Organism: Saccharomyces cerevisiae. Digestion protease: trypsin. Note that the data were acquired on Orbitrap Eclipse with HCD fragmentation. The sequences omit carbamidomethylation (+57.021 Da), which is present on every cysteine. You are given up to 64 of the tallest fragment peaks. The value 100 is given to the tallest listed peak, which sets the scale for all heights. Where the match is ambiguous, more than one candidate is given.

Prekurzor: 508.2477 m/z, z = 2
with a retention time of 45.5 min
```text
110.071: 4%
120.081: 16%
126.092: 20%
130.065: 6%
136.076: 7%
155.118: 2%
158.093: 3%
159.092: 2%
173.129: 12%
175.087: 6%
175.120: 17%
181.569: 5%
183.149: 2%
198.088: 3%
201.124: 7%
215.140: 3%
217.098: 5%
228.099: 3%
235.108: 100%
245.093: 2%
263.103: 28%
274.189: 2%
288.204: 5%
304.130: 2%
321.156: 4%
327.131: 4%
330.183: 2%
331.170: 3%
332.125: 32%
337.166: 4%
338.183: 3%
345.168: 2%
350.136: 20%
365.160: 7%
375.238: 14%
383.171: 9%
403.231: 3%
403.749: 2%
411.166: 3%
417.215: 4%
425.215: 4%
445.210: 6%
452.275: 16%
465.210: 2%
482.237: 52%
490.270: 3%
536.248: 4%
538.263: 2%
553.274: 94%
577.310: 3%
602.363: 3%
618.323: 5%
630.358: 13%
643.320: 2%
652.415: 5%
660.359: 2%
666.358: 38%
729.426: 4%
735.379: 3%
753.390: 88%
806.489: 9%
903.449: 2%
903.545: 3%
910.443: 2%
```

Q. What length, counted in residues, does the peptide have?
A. Residue count: 9.

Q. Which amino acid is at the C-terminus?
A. Arginine, symbol R.

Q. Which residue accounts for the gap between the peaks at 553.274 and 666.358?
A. Spacing 113.084 -> leucine or isoleucine (L/I), residue mass 113.084.

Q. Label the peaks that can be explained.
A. 120.08 imm. F, 136.08 imm. Y, 158.09 y1-NH3, 173.13 internal SL-CO, 175.12 y1, 201.12 internal SL, 235.11 a2, 245.09 b2-H2O, 263.10 b2, 321.16 y2-NH3, 332.13 b3-H2O, 338.18 y2, 350.14 b3, 425.22 y3, 445.21 b4-H2O, 465.21 y4-NH3, 482.24 y4, 536.25 y5-NH3, 553.27 y5, 666.36 y6, 735.38 y7-H2O, 753.39 y7

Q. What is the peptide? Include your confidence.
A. DFSLAGSYR
Estimated confidence: almost certain

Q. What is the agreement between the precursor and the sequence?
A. The mass error is +3.7 ppm, as the calculated m/z is 508.2458.